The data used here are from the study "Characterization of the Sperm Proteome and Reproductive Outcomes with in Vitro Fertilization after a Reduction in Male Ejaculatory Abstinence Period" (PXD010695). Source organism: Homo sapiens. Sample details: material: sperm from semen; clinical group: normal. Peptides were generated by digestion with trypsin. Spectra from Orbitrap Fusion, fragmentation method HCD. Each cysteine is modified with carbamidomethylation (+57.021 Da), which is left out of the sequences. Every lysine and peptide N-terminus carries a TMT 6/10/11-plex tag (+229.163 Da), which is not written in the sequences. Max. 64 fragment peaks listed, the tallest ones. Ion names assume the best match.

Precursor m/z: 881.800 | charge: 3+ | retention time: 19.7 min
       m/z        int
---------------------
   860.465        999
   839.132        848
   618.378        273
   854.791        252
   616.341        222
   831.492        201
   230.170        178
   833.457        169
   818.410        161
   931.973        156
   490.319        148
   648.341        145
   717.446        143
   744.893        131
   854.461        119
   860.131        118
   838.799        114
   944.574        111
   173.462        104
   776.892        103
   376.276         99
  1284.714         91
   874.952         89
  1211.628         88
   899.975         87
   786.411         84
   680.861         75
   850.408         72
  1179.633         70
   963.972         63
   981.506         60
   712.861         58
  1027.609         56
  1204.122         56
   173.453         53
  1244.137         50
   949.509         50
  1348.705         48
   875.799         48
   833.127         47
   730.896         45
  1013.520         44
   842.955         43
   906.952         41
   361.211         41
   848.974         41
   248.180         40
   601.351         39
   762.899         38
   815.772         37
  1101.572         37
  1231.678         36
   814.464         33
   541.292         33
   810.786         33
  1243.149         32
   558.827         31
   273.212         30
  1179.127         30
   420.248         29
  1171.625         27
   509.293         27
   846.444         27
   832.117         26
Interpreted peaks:
376.276  y1 +K
490.319  y2 +N
618.378  y3 +Q
717.446  y4 +V
831.492  y5 +N
944.574  y6 +L
1348.705  y9 +EQM[+15.9949]
361.211  b1 +M
541.292  b5++
648.341  b7++ +VD
712.861  b8++ +E
776.892  b9++ +Q
850.408  b10++ +M[+15.9949]
906.952  b11++ +L
963.972  b12++ +N
601.351  y3-NH3
814.464  y5-NH3
1027.609  y7-CH4SO
1284.714  y9-CH4SO
1231.678  b7-CH4SO
420.248  a2
860.465  precursor-CH4SO+++
875.799  precursor-H2O+++
230.170  whole tag
Interpretation: MSM[+15.9949]KEVDEQM[+15.9949]LNVQNK
How sure: highly likely, 85%
Competing matches: M[+15.9949]SMKEVDEQM[+15.9949]LNVQNK - less likely, 15%
The fragments leave the site open.
Explained intensity: 45%; Bonds covered: 11 of 15; Residues whose order the peaks leave open: S2-E5, V6-D7